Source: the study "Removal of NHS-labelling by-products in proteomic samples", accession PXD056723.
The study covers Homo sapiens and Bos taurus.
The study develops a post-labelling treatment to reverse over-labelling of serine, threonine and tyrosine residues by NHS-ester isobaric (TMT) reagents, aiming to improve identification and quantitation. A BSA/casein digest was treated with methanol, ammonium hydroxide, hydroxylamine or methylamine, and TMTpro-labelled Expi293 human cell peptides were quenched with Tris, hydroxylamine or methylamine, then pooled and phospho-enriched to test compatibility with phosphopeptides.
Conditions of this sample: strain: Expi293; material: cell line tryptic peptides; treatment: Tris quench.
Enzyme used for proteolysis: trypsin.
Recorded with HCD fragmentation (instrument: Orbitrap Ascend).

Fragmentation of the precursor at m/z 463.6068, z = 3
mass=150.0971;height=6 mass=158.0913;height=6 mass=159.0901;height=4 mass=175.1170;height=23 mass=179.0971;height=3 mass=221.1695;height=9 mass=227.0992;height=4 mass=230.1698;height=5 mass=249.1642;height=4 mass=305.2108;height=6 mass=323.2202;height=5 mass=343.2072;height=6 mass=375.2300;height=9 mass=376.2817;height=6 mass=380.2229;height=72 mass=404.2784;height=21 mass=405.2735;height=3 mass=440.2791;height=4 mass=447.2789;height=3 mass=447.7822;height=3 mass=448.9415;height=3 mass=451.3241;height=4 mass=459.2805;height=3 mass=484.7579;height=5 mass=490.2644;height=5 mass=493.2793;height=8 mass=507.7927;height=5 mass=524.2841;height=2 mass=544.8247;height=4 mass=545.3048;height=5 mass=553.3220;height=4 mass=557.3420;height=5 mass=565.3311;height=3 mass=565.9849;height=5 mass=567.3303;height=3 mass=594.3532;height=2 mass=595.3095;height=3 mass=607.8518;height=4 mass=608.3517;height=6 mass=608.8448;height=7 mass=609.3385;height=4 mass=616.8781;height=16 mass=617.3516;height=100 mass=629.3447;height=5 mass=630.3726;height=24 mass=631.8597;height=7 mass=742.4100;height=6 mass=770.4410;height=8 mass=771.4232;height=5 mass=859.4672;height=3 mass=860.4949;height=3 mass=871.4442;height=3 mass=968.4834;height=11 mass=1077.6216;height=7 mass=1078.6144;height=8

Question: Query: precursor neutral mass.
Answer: 1387.799 Da, found by subtracting 1.00728 from the m/z and multiplying the difference by 3.

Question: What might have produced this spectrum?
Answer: [TMTpro]-VPEIRDVTR
Confidence: 0.99

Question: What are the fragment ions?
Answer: [(380.22, "y6^2"), (630.37, "b3"), (175.12, "y1"), (404.28, "b1"), (375.23, "y3"), (158.09, "y1-NH3"), (742.41, "y6-NH3"), (305.21, "intact tag"), (376.28, "a1"), (608.35, "b8^2 iso1"), (484.76, "y8-NH3^2"), (507.79, "b6^2"), (607.85, "b8^2"), (227.10, "int. PE"), (871.44, "y7-NH3")]

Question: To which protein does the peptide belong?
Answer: RuvB-like 2 (RUVBL2, Q9Y230, Homo sapiens), residues 10 to 18; the same sequence is also encoded elsewhere (other genes: 1).

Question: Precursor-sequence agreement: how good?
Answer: We calculate m/z 463.6109, so the error is -8.8 ppm.

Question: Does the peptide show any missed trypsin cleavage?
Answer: The number of missed sites is 1: after R5.